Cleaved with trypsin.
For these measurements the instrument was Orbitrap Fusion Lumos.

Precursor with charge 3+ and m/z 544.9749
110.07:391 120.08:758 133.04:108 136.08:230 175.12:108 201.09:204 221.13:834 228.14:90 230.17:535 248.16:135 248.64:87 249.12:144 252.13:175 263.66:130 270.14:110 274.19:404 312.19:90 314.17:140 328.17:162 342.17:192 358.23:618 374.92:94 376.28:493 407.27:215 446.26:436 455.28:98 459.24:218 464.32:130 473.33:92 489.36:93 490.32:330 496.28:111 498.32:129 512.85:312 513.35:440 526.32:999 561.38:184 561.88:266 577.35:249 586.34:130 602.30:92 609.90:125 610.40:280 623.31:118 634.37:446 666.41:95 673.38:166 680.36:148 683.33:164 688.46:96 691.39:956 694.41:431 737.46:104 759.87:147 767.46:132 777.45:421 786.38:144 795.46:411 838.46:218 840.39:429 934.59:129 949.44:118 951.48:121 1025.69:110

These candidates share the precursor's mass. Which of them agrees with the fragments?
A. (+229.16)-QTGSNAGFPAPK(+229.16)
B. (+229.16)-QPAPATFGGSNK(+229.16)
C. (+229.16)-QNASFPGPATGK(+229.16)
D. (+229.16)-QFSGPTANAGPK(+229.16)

It's B: (+229.16)-QPAPATFGGSNK(+229.16).

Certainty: 0.99
Fragment ions:
  120.08 immonium F
  221.13 TF-28 internal
  230.17 whole tag
  249.12 TF internal
  252.13 PAT-18 internal
  270.14 PAT internal
  358.23 b(1)
  376.28 y(1)
  455.28 b(2)
  490.32 y(2)
  498.32 a(3)
  526.32 b(3)
  577.35 y(3)
  634.37 y(4)
  666.41 a(5)
  673.38 y(5)-18
  691.39 y(5)
  694.41 b(5)
  767.46 a(6)
  777.45 b(6)-18
  795.46 b(6)
  838.46 y(6)